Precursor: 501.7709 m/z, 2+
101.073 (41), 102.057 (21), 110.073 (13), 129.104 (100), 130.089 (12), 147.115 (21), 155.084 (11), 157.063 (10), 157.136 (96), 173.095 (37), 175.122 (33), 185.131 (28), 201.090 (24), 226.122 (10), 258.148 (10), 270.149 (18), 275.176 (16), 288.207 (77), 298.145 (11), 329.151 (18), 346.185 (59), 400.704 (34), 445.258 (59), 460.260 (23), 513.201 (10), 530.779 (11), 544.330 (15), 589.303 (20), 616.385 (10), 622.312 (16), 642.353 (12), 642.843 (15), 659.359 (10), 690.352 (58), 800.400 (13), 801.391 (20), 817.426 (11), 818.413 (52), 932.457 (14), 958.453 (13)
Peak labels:
m/z 175.122: y1
m/z 288.207: y2
m/z 460.260: y4
m/z 589.303: y5
m/z 690.352: y6
m/z 818.413: y7
m/z 185.131: b2
m/z 800.400: y7-H2O
m/z 801.391: y7-NH3
m/z 400.704: y7-H2O^2+
m/z 157.136: a2
m/z 101.073: imm Q
m/z 102.057: imm E
Peptide candidates: {"AIQTEGDIR": 0.99}
PTMs: none
Error: +13.0 ppm
Matched intensity: 48%
Cleavages seen: 6 of 8
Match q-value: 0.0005
Measured neutral mass: 1001.527 Da

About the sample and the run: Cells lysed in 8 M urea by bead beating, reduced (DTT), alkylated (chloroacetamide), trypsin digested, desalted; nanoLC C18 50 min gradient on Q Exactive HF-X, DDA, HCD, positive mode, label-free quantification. Conditions of this sample: material: bacterial cells; medium: meat simulation medium; time: exponential growth phase. The digesting enzyme was trypsin. Instrument: Q Exactive HF-X, HCD.